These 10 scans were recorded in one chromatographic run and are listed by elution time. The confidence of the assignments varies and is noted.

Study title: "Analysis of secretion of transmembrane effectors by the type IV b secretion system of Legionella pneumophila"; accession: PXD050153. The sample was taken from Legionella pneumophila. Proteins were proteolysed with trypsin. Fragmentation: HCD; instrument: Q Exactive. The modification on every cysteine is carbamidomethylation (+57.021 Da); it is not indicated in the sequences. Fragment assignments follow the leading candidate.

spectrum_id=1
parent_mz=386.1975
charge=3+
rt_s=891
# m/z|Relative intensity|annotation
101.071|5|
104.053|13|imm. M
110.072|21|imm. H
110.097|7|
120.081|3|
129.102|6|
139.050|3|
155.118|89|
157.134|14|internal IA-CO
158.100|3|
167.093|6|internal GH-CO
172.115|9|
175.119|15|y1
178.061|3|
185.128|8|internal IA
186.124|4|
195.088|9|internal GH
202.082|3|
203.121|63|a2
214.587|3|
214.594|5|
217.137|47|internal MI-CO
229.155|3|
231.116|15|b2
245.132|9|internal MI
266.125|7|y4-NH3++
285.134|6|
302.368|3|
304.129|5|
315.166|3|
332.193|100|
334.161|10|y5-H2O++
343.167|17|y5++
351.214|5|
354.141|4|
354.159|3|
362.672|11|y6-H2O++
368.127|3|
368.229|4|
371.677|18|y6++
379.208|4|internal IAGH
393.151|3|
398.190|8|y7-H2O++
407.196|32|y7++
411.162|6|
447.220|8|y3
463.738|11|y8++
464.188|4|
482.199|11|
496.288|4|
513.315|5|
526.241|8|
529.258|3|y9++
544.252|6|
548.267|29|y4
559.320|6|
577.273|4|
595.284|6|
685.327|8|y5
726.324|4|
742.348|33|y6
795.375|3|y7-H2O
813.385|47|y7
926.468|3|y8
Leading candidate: VMIAGHTD[Methyl]E[Methyl]R - 55%; or VMIAGHTDE[Methyl]R[Methyl] - 35%
Too few site-determining ions to place the modification firmly.

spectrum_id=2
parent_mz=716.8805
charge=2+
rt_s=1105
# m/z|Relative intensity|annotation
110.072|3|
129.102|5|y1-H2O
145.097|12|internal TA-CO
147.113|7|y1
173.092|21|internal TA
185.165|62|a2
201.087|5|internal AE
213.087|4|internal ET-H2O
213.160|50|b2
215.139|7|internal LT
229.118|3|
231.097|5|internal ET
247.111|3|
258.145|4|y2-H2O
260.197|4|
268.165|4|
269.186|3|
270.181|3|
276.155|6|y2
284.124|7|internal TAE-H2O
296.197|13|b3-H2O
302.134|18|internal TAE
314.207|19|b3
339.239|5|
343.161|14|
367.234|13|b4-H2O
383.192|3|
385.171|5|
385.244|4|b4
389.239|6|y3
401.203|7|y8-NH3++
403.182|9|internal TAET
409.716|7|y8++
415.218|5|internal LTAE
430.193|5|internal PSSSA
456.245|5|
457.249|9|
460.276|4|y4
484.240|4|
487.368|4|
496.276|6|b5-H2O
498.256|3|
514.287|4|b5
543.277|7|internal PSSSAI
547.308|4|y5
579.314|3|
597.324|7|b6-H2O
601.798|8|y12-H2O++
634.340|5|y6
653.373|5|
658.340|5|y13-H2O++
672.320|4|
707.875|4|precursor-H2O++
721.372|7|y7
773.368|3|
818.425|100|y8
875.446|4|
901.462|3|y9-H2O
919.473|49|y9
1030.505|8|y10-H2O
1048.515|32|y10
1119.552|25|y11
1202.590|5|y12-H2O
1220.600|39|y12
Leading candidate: VLTAETPSSSAIEK - 99%

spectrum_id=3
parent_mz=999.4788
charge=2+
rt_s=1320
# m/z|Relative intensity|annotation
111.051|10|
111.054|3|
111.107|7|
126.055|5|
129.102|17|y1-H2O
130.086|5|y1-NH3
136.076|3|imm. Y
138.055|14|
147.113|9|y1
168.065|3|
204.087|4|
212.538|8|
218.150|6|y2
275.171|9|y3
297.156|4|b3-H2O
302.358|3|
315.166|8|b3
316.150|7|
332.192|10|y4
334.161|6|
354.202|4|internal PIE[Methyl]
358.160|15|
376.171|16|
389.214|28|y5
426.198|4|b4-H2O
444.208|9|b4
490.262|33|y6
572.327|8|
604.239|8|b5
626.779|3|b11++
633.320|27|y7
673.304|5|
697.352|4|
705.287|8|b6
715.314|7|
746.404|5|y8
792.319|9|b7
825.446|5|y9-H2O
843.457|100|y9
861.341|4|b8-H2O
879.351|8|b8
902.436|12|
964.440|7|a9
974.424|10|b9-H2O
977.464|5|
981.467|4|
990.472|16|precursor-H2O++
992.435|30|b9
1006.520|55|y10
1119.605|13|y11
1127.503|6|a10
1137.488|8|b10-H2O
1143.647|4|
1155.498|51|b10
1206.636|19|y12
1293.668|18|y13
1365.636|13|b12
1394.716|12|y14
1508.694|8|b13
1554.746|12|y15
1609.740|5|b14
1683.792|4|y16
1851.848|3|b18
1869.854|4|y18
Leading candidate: KGEECTSSIYPIE[Methyl]TGGGAK - 90%

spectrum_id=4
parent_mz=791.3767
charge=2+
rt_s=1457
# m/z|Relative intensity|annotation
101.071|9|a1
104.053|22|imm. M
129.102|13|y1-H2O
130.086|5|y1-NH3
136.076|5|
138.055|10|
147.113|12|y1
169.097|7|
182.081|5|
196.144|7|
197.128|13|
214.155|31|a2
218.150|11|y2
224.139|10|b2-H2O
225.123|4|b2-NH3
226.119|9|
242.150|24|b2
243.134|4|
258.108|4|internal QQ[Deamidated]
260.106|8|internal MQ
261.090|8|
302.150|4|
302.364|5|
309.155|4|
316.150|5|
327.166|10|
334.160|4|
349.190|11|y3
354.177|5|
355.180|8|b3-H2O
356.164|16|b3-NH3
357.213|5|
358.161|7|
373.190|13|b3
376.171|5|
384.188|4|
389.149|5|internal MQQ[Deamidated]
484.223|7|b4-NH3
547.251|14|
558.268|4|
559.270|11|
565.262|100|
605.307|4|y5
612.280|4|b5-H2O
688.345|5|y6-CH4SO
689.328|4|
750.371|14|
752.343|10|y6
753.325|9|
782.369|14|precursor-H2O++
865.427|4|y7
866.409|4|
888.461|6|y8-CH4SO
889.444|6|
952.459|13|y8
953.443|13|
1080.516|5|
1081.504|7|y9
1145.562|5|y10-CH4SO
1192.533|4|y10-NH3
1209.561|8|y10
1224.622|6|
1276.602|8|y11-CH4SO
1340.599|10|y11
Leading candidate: QLMQQ[Deamidated]SIM[Oxidation]QQMAK - 75%; or QLMQ[Deamidated]QSIM[Oxidation]QQMAK - 15%
Too few site-determining ions to place the modification firmly.

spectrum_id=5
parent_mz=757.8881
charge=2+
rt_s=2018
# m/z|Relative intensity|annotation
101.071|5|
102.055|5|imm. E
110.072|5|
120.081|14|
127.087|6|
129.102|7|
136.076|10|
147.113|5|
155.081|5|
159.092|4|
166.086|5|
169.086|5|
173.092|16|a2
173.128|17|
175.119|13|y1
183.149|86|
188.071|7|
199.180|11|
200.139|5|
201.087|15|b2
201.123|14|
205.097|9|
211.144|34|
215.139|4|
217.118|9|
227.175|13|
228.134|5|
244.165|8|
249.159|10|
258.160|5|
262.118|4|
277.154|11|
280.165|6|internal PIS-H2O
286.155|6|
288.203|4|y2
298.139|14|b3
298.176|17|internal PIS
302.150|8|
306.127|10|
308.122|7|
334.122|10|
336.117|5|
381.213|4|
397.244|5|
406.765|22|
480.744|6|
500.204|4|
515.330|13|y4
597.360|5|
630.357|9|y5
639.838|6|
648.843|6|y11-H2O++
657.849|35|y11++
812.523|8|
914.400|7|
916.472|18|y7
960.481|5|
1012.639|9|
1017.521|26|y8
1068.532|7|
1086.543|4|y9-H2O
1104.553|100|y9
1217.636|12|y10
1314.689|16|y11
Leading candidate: AEPISTE[Methyl]E[Methyl]DNLIR - 90%

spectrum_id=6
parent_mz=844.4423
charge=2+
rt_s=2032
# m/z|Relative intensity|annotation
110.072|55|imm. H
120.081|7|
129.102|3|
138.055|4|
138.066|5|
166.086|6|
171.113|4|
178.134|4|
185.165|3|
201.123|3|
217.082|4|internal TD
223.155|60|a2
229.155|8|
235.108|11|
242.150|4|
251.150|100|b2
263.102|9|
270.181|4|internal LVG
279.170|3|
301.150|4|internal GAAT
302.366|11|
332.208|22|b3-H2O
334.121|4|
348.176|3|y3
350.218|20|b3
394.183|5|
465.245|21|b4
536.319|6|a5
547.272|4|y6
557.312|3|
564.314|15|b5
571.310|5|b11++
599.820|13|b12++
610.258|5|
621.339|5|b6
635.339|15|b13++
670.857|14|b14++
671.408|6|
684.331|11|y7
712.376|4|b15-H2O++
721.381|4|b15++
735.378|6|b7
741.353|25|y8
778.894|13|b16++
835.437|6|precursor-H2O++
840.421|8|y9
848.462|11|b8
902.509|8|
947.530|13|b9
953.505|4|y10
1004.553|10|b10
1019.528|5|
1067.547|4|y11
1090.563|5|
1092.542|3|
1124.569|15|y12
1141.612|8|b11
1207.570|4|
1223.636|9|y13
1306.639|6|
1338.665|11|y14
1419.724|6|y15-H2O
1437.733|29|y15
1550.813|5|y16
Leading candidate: HLVDVGNLVGHGAATDL - 99%

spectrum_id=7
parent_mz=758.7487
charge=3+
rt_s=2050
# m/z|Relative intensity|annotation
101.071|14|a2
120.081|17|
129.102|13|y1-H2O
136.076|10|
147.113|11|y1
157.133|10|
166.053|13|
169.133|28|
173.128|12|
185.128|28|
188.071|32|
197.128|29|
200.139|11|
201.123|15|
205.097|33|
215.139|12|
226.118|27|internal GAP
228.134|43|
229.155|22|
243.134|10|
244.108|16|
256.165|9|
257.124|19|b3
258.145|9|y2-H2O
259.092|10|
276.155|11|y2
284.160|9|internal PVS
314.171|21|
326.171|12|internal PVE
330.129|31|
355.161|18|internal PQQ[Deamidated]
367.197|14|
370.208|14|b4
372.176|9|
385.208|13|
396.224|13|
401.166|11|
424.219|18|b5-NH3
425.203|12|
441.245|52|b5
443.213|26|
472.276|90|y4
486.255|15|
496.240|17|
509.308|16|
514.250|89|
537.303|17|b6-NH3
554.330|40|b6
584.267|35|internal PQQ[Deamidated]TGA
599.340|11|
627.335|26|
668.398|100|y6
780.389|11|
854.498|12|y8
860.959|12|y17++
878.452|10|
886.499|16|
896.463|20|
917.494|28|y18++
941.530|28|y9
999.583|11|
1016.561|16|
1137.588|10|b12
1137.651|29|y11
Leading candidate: AGQLAIPQQ[Deamidated]TGAPVSSVPVPVEK - 50%; or AGQLAIPQ[Deamidated]QTGAPVSSVPVPVEK - 45%
Too few site-determining ions to place the modification firmly.

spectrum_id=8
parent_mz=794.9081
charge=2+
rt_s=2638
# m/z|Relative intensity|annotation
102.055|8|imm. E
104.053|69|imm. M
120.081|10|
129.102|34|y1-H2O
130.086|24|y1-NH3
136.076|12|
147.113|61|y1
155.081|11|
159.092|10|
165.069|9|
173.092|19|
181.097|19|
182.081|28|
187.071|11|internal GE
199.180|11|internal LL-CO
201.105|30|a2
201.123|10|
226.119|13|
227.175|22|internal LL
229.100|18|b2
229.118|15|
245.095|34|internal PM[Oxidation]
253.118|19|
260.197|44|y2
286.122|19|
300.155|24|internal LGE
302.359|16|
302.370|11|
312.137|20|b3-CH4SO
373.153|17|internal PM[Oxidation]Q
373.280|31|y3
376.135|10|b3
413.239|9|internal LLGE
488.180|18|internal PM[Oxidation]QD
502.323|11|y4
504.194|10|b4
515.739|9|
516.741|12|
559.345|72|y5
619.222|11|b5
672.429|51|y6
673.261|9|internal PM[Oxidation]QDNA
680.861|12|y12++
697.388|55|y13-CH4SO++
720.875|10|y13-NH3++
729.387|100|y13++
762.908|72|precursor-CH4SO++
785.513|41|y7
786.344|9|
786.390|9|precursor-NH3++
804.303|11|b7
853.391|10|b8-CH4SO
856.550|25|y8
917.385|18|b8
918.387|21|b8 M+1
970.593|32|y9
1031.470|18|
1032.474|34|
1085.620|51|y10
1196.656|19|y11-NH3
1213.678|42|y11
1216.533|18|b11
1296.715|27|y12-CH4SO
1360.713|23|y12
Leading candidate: MPM[Oxidation]QDNALLGELLK - 99%

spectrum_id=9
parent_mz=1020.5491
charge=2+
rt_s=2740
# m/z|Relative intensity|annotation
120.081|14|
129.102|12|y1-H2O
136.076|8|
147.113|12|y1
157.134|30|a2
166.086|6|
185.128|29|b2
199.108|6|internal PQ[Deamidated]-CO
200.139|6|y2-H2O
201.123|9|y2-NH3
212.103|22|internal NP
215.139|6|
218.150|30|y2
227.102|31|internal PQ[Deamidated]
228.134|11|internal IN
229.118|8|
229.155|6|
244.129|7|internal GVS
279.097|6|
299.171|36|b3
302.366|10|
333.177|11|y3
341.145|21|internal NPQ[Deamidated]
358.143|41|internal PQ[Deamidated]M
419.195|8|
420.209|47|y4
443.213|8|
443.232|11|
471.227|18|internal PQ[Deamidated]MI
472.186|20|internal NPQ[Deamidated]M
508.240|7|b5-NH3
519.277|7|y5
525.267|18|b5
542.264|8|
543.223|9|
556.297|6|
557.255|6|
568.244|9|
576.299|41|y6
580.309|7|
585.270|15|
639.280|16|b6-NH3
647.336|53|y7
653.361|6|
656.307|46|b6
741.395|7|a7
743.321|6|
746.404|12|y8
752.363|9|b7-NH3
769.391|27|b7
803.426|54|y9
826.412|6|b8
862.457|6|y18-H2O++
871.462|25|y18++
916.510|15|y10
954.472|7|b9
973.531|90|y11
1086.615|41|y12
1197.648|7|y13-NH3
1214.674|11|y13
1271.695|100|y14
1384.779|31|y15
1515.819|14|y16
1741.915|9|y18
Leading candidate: AINPQ[Deamidated]MIGQLGLGVAGVSDAK - 95%

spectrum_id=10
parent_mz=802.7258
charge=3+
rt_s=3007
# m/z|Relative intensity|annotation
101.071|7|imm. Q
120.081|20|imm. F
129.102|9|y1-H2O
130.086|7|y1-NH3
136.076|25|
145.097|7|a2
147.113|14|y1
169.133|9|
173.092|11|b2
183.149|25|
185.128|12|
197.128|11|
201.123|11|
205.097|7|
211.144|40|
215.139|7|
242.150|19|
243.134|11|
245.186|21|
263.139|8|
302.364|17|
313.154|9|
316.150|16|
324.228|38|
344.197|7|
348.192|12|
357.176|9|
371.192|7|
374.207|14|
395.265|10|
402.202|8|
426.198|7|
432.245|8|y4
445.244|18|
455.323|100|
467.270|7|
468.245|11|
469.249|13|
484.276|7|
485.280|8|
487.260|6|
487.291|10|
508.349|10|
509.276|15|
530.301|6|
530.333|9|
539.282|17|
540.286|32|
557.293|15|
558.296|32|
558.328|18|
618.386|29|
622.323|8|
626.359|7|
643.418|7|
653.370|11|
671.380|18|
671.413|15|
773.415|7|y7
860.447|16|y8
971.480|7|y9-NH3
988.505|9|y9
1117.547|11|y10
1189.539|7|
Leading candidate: TAEGWDQFLGALEQSNNLDAVK - 90%